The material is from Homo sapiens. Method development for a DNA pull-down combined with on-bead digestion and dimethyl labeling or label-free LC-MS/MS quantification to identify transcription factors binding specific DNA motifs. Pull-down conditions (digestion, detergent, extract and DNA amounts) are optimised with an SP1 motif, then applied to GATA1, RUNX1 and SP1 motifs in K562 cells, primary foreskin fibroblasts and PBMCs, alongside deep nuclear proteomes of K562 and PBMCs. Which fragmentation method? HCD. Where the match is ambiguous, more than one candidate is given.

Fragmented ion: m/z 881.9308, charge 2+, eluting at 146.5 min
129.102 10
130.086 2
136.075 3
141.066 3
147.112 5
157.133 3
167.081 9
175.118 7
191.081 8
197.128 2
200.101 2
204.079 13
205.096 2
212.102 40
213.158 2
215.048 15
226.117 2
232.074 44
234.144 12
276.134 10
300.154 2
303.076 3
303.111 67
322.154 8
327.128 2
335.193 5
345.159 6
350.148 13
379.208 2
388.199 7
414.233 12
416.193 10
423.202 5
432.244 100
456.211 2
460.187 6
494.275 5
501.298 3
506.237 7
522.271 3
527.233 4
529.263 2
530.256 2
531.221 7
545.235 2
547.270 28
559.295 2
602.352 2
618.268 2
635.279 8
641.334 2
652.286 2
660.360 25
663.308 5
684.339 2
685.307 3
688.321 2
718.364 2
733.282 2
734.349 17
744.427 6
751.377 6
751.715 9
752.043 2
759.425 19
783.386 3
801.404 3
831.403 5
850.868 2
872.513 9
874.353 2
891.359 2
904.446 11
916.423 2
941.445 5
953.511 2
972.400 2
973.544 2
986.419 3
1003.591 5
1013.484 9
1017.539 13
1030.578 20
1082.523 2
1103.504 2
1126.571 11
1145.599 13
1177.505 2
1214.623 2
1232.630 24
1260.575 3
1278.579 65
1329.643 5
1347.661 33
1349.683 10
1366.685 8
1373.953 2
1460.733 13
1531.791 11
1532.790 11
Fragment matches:
| m/z | ion |
|---|---|
| 432.244 | y4 |
| 303.111 | b3 |
| 232.074 | b2 |
| 1347.661 | y13 |
| 547.270 | y5 |
| 660.360 | y6 |
| 1232.630 | y12 |
| 1030.578 | y10 |
| 759.425 | y7 |
| 1460.733 | y14 |
| 1145.599 | y11 |
| 204.079 | a2 |
| 234.144 | y2 |
| 414.233 | y4-H2O |
| 1532.790 | y15 isotope |
| 1531.791 | y15 |
| 416.193 | b4 |
| 129.102 | y1-H2O |
| 872.513 | y8 |
| 531.221 | b5 |
| 388.199 | a4 |
| 460.187 | internal C[Carbamidomethyl]ALD |
| 345.159 | internal C[Carbamidomethyl]AL |
| 147.112 | y1 |
| 335.193 | y3 |
| 1329.643 | y13-H2O |
| 986.419 | b10-H2O |
| 733.282 | b7 |
| 300.154 | internal ALD |
| 973.544 | y9 |
| 529.263 | y5-H2O |
| 1214.623 | y12-H2O |
| 213.158 | internal LV |
| 891.359 | b9 |
| 1103.504 | b11 |
| 130.086 | y1-NH3 |
Top hit: AC[Carbamidomethyl]ALDSDGTLVLDPTSK
Assignment confidence: high, 99%
Calculated mass: 1761.8455 Da
Mass error: +0.9 ppm
Bonds covered: 15 of 16
Source protein: Exosome complex component RRP46 (EXOSC5, Q9NQT4)
Order taken from the database: A1-C2